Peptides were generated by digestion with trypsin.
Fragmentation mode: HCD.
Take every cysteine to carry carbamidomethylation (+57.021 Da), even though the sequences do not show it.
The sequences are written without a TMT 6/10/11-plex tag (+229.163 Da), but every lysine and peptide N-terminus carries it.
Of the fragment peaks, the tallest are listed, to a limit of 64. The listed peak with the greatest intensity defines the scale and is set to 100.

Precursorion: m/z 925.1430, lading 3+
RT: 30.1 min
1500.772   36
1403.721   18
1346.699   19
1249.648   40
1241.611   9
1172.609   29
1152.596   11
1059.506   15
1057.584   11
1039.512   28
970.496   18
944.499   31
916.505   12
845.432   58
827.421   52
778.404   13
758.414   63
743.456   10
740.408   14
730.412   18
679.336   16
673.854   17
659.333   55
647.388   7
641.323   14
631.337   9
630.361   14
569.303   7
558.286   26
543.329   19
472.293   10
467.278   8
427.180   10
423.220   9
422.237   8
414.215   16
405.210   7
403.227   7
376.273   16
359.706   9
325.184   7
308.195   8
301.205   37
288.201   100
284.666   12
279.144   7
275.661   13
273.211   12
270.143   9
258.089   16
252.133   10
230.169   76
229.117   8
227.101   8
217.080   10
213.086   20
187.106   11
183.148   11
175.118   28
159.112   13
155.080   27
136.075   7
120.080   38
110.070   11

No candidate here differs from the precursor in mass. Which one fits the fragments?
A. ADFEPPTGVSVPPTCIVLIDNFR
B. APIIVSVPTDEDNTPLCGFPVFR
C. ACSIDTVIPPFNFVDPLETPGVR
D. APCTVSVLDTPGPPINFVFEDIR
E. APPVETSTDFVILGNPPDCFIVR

Selected: D, APCTVSVLDTPGPPINFVFEDIR.

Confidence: 99%
Annotation: imm F = 120.080, int PG = 155.080, int VS-CO = 159.112, y1 = 175.118, int VS = 187.106, int DT = 217.080, int LD = 229.117, intact tag = 230.169, int PGP = 252.133, int PC = 258.089, a1 = 273.211, y2 = 288.201, b1 = 301.205, int PPI = 308.195, int PIN = 325.184, y3 = 403.227, int PPIN = 422.237, b3 = 558.286, int PPINF = 569.303, a4 = 631.337, b4-H2O = 641.323, b4 = 659.333, y11 2+ = 673.854, y5 = 679.336, y6 = 778.404, b6-H2O = 827.421, b6 = 845.432, a7 = 916.505, b7 = 944.499, y8 = 1039.512, b8 = 1057.584, y9 = 1152.596, b9 = 1172.609, y10 = 1249.648, y11 = 1346.699, y12 = 1403.721, y13 = 1500.772